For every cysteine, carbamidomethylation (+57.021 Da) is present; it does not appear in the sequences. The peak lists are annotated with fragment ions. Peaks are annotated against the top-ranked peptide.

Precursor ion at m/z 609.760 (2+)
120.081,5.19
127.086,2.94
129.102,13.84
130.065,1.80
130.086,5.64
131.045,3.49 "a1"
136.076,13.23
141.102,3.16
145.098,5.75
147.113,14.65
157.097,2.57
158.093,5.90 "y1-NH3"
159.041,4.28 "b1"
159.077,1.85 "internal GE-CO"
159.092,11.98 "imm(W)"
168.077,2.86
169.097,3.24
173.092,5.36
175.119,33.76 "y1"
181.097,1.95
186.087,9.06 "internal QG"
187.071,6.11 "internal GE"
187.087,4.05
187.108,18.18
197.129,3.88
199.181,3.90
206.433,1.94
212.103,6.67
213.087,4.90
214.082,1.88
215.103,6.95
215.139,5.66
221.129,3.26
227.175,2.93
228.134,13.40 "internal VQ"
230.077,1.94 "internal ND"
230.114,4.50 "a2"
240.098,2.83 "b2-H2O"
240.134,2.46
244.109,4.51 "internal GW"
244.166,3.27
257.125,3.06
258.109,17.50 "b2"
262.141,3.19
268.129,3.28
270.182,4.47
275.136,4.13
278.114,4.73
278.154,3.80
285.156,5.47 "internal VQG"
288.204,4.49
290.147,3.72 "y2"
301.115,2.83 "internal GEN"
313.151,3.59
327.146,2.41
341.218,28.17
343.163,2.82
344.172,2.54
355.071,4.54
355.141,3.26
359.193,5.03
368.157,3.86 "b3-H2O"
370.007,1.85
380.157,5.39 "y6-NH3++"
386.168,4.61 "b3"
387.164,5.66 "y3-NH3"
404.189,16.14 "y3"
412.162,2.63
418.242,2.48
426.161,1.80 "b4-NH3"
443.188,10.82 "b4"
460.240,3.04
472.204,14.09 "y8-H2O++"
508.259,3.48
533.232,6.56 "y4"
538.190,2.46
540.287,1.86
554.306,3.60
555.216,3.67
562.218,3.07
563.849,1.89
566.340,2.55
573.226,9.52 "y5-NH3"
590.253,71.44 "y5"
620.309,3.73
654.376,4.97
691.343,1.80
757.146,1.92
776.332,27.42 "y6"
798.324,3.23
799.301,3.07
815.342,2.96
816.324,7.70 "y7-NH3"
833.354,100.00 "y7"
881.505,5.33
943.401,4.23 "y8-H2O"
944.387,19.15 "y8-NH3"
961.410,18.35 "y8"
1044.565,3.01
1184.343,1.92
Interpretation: [+43.0058]-DVQGWGENDR (confidence 99%)
Molecular formula: C49H71N17O20 | Theoretical neutral mass: 1217.5061 Da | Neutral mass: 1217.505 Da | Residues the ladder does not order: none

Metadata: The material is from Homo sapiens. Recorded for this sample: clinical group: histologically normal; time: adult; material: CD4+ T cells; extract: basic reversed-phase peptide fractionation; method: basic reversed-phase fractionation, LTQ Orbitrap Elite; fraction: 06. enzyme=trypsin. Fragmentation = HCD.